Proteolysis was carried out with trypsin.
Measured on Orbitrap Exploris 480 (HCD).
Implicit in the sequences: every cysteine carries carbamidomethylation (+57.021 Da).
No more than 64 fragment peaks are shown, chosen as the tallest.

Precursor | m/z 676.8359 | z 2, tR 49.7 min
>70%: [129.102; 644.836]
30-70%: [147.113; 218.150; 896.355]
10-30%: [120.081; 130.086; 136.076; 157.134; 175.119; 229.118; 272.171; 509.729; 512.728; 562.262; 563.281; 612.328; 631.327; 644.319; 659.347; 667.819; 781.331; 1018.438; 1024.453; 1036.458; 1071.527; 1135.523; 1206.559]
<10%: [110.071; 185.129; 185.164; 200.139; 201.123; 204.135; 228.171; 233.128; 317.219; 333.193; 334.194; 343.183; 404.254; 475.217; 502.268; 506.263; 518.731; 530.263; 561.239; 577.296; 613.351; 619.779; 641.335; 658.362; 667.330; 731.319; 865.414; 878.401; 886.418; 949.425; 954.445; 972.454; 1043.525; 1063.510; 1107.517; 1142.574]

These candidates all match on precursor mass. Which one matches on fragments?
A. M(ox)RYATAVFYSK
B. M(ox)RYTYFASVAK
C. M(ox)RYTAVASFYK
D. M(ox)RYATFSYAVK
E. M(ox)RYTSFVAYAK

B - M(ox)RYTYFASVAK. Looking at matched b and y ions, we get 2 for A, 11 for B, 2 for C, 5 for D and 5 for E.

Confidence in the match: 99%
Fragment annotation:
precursor-CH4SO++: 644.836
y1-H2O: 129.102
y1: 147.113
y2: 218.150
b8: 1036.458
immonium Y: 136.076
y1-NH3: 130.086
b9: 1135.523
b8-H2O: 1018.438
b10: 1206.559
immonium F: 120.081
b9-CH4SO: 1071.527
b8-H2O++: 509.729
b7++: 475.217
b5: 731.319
b7: 949.425
b8-CH4SO: 972.454
y2-NH3: 201.123
y2-H2O: 200.139
y4: 404.254
b8++: 518.731
y3: 317.219